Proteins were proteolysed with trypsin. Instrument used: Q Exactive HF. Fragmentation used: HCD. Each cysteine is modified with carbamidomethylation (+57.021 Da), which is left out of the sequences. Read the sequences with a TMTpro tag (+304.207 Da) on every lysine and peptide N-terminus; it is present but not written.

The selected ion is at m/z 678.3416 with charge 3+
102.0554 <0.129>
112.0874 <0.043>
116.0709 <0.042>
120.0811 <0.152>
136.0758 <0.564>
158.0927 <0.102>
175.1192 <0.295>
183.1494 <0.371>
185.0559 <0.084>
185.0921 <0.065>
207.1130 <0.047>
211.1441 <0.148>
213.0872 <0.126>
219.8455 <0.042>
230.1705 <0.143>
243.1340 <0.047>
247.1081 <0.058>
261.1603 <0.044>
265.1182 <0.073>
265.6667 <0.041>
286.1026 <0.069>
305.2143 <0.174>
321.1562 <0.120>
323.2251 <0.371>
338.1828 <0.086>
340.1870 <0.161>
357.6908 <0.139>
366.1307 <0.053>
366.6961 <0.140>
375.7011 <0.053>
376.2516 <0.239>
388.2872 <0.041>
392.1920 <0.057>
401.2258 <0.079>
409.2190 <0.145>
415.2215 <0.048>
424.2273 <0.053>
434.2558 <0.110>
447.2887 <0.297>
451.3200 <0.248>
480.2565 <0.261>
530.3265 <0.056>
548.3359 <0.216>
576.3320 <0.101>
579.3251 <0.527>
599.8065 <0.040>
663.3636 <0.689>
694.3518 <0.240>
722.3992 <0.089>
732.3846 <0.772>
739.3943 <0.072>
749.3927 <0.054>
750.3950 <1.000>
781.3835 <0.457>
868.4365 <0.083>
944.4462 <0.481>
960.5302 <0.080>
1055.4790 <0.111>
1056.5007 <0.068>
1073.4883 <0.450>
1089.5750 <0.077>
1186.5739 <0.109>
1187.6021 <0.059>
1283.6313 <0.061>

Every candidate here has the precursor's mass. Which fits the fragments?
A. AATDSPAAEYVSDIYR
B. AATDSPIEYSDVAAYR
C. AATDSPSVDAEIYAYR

B, peptide AATDSPIEYSDVAAYR. Per candidate, the matched b and y ions number 9 for A, 18 for B and 10 for C.

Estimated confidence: firm
Annotation:
750.3950	b5
732.3846	b5-18
663.3636	b4
136.0758	imm(Y)
579.3251	y5
944.4462	y8
781.3835	y7
1073.4883	y9
183.1494	int PI-28
447.2887	b2
175.1192	y1
480.2565	y4
694.3518	y6
376.2516	b1
548.3359	b3
305.2143	whole tag
340.1870	int PIE
211.1441	int PI
409.2190	y3
102.0554	imm(E)
321.1562	y2-17
1055.4790	y9-18
1186.5739	y10
158.0927	y1-17
722.3992	a5
338.1828	y2
960.5302	b7
1089.5750	b8
185.0921	int SP
1283.6313	y11
392.1920	y3-17
530.3265	b3-18
366.1307	int YSD
243.1340	int IE
112.0874	imm(R-17)